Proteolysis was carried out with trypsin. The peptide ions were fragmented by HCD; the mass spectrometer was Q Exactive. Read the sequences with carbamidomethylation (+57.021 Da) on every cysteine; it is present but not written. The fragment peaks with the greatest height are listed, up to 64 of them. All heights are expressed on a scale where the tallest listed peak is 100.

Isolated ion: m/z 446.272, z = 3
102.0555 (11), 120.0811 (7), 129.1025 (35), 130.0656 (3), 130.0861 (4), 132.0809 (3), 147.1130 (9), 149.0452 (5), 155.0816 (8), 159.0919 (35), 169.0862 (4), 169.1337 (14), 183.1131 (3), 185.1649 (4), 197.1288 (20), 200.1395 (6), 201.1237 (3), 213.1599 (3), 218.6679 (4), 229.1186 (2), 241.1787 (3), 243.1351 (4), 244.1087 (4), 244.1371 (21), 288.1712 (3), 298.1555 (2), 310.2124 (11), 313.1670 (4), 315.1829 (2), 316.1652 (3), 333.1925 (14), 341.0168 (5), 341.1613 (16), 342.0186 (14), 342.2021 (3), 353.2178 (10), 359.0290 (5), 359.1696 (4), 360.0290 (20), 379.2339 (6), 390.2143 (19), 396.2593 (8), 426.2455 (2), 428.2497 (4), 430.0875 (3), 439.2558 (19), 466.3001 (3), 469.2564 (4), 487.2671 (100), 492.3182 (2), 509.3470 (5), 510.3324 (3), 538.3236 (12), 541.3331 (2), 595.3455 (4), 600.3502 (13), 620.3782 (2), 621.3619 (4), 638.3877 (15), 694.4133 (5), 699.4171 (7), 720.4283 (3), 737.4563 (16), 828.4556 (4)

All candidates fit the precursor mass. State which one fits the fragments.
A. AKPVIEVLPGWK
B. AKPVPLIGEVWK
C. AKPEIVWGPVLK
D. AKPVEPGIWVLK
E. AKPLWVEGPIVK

AKPVIEVLPGWK (A).

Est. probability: 99%
Peak assignments:
mz,ion
102.0555,E immonium
129.1025,y1-H2O
130.0861,y1-NH3
147.1130,y1
155.0816,internal PG
159.0919,W immonium
169.1337,internal PV-CO
183.1131,b2-NH3
185.1649,internal VI-CO
197.1288,internal PV
200.1395,b2
201.1237,internal EV-CO
213.1599,internal VI
229.1186,internal EV
243.1351,internal IE
244.1087,internal GW
244.1371,y4++
310.2124,internal PVI
315.1829,y2-H2O
316.1652,y2-NH3
333.1925,y2
341.1613,internal PGW
342.2021,internal VIE
379.2339,b4-NH3
390.2143,y3
396.2593,b4
439.2558,internal PVIE
469.2564,y4-H2O
487.2671,y4
492.3182,b5-NH3
509.3470,b5
538.3236,internal PVIEV
600.3502,y5
620.3782,b6-H2O
621.3619,b6-NH3
638.3877,b6
699.4171,y6
720.4283,b7-NH3
737.4563,b7
828.4556,y7